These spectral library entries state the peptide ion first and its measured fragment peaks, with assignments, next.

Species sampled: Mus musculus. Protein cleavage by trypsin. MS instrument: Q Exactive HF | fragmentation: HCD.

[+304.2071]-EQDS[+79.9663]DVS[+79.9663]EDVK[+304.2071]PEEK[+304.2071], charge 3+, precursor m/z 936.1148
136.0618 10
138.0551 4
152.0567 13
173.1497 6
175.1192 5
227.1029 4 internal PE
230.1703 48
232.1771 4
233.1806 7
248.1938 4
305.2144 46 cleaved tag
312.0492 4
323.2249 7
388.2879 34
390.3034 4
406.2623 8 a1
418.2989 8
434.2572 32 b1
451.3200 51 y1
461.3041 14
519.3466 4
522.3579 4
532.3781 9 internal VK[+304.2071]
562.3155 13 b2
562.3528 6 y2-H2O
577.2937 5
580.3623 22 y2
619.8839 11 y5^2+
636.4012 5
647.4080 4 internal DVK[+304.2071]
651.3408 7
669.4175 13 y6^2+
677.3429 33 b3
691.3940 4 y3-H2O
693.4211 8
709.4059 4 y3
719.3903 4
746.3635 11 b4-H3PO4
761.4369 10
788.4495 5 y4-H2O
791.4536 4 y8^2+
805.4563 4
806.4584 100 y4
861.3917 30 b5-H3PO4
870.7952 6
875.4971 4 y10-H3PO4^2+
879.4016 7
902.9644 8
944.5375 5
959.3679 4 b5
960.4600 5 b6-H3PO4
1029.4822 4
1083.6422 4
1084.6425 5
1182.7087 4
1183.7089 6
1237.1327 4
1273.5496 16
1291.5623 8
1372.6178 5
1389.6436 4
1595.8732 4
1649.7954 5
1650.8041 6
Estimated probability: 99%